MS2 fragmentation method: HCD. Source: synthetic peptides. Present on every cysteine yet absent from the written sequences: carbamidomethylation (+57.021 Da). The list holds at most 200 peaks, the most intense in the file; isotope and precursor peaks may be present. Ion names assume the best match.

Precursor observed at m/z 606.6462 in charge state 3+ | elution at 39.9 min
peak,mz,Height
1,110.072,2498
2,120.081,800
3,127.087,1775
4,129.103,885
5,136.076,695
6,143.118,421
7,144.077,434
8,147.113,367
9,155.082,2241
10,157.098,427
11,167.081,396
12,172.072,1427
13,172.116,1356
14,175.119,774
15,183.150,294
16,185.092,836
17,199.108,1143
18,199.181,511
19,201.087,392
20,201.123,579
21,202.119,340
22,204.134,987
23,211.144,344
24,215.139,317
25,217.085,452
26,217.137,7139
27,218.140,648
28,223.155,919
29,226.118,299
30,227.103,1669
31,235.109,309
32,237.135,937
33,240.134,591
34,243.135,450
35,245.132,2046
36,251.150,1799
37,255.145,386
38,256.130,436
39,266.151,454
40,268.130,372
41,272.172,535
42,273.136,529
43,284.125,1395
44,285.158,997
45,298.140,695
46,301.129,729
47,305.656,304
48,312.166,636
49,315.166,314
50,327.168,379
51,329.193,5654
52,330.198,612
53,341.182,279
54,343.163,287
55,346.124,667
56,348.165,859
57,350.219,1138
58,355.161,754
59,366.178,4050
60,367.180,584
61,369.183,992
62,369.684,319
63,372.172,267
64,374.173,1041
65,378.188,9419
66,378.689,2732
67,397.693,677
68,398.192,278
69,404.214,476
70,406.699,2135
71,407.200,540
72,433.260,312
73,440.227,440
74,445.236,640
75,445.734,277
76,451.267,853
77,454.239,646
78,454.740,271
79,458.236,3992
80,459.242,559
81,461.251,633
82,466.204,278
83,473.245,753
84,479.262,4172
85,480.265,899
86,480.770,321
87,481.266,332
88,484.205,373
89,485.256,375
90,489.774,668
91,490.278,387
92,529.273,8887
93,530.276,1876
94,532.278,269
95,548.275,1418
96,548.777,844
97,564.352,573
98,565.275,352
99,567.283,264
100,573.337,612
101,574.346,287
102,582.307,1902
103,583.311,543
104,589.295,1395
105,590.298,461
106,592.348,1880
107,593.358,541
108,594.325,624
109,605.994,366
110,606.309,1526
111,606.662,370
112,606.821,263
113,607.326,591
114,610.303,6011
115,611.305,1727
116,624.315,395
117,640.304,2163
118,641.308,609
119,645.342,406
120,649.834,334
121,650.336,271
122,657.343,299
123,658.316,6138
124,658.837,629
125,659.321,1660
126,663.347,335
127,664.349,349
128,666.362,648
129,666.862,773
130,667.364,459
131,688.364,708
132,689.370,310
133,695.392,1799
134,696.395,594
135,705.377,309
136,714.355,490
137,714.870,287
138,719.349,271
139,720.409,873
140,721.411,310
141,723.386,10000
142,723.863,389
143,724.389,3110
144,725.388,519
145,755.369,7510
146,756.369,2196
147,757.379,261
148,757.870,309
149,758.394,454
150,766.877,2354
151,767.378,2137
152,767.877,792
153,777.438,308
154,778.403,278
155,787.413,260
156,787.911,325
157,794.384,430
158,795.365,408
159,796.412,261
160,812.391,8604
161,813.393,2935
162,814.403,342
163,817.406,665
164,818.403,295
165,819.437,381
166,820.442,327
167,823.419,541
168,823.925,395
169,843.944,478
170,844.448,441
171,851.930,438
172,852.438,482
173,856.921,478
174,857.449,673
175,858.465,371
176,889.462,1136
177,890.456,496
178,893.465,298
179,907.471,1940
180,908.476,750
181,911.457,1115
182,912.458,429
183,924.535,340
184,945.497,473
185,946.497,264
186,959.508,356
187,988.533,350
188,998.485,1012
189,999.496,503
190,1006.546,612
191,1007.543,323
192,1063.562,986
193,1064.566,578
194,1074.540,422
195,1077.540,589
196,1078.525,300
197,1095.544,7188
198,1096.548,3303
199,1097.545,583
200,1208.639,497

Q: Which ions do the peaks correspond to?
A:
723.386 → b6+
378.188 → y7++
529.273 → y5+
812.391 → y8+
755.369 → y7+
1095.544 → y11+
217.137 → a2+
658.316 → y6+
610.303 → b5+
329.193 → y3+
479.262 → int. LEVH
366.178 → int. EVH
458.236 → y4+
1096.548 → y11+ iso1
724.389 → b6+ iso1
813.393 → y8+ iso1
378.689 → y7++ iso1
110.072 → Imm-H
155.082 → int. GP
756.369 → y7+ iso1
640.304 → y6-H2O+
406.699 → y8++
245.132 → b2+
907.471 → b8+
582.307 → a5+
530.276 → y5+ iso1
251.150 → int. HI
695.392 → a6+
127.087 → int. GP-CO
611.305 → b5+ iso1
227.103 → int. PE
659.321 → y6+ iso1
548.275 → y11++
284.125 → int. GPE
199.108 → int. PE-CO
350.219 → int. VHI
889.462 → b8-H2O+
911.457 → y9+
374.173 → b3+
998.485 → y10+
369.183 → y7-H2O++
1063.562 → b10+
237.135 → int. VH
223.155 → int. HI-CO
480.265 → int. LEVH iso1
129.103 → int. VG-CO
348.165 → int. EVH-H2O
548.777 → y11++ iso1
185.092 → int. PS
175.119 → y1+
355.161 → int. GPEA
473.245 → b4+
908.476 → b8+ iso1
298.140 → int. PEA
397.693 → y8-H2O++
218.140 → a2+ iso1
454.239 → b8++
445.236 → b8-H2O++
312.166 → y3-NH3+
330.198 → y3+ iso1
1006.546 → b9+
641.308 → y6-H2O+ iso1
696.395 → a6+ iso1
1077.540 → y11-H2O+
367.180 → int. EVH iso1
1097.545 → y11+ iso2
1064.566 → b10+ iso1
459.242 → y4+ iso1
583.311 → a5+ iso1
407.200 → y8++ iso1
272.172 → y2+
725.388 → b6+ iso2
999.496 → y10+ iso1
1208.639 → y12+
843.944 → y16++
243.135 → int. LE
844.448 → y16++ iso1
440.227 → y4-H2O+
794.384 → y8-H2O+
912.458 → y9+ iso1
157.098 → int. VG
795.365 → y8-NH3+
167.081 → int. PS-H2O
201.087 → int. EA
255.145 → y2-NH3+
484.205 → int. PEAEG
988.533 → b9-H2O+
211.144 → int. IP
814.403 → y8+ iso2
481.266 → int. LEVH iso2
1007.543 → b9+ iso1
369.684 → y7-H2O++ iso1
215.139 → int. LE-CO
705.377 → b6-H2O+
305.656 → b5++
1078.525 → y11-NH3+
183.150 → int. IP-CO
341.182 → int. PSVG
398.192 → y8-H2O++ iso1
778.403 → y15-H2O++
445.734 → b8-H2O++ iso1
454.740 → b8++ iso1
757.379 → y7+ iso2

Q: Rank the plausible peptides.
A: MLEVHIPSVGPEAEGPR
P(correct): 99%